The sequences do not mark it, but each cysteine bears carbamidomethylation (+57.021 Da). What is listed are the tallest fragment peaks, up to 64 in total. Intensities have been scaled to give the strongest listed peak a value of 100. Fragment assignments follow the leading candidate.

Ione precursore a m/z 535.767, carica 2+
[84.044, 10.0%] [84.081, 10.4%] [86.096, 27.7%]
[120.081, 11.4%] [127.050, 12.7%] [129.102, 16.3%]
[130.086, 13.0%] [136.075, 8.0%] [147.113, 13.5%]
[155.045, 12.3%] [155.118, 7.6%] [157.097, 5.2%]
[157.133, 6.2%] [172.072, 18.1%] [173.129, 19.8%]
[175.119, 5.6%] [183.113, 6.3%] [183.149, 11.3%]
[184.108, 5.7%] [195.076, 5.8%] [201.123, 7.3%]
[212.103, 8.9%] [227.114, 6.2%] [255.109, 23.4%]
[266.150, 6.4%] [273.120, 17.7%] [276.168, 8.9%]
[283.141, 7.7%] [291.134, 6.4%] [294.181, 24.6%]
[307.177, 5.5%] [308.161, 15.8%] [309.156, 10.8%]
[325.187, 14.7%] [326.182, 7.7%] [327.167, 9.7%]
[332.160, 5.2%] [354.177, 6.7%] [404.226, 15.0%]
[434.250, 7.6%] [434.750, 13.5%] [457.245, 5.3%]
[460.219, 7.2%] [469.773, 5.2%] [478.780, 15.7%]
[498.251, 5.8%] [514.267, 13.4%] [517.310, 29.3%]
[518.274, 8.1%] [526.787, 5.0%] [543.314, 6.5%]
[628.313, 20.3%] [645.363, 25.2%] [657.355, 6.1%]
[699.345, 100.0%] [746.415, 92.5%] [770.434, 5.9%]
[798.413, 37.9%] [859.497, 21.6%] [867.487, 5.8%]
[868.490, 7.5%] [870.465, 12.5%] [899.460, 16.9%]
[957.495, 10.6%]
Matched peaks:
147.11 → y1
294.18 → y2
457.25 → y3
514.27 → y4
628.31 → y5
699.35 → y6
798.41 → y7
899.46 → y8
172.07 → b2
273.12 → b3
129.10 → y1-H2O
130.09 → y1-NH3
276.17 → y2-H2O
498.25 → y9-H2O++
155.05 → b2-NH3
255.11 → b3-H2O
354.18 → b4-H2O
84.08 → imm. K-NH3
120.08 → imm. F
136.08 → imm. Y
Proposed peptide: GNTVANGYFK (confidence 0.99)
Modifications: none | Backbone bonds with an ion: 8 of 9 | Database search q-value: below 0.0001 | Protein match: Acyl-activating enzyme 1 (KIW84_025464, A0A9D5BDN2) | Taxon: Pisum sativum | Observed mass: 1069.519 Da | Residues whose order the peaks leave open: G1-N2
Another precursor seems to contribute: LSGGVNPEGIK/2 at m/z 535.80, with b2 201.12, y5 543.31, y6 657.36, y9 870.47, y10 957.50

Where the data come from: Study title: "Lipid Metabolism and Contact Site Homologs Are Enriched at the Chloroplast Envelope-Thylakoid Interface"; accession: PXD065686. The origin of the sample is Lathyrus oleraceus. Conditions of this sample: material: chloroplast membrane fraction; extract: sucrose gradient membrane fraction, in-gel tryptic digest. The proteins were cleaved with trypsin. The mass spectrometer used for acquisition was Orbitrap Eclipse.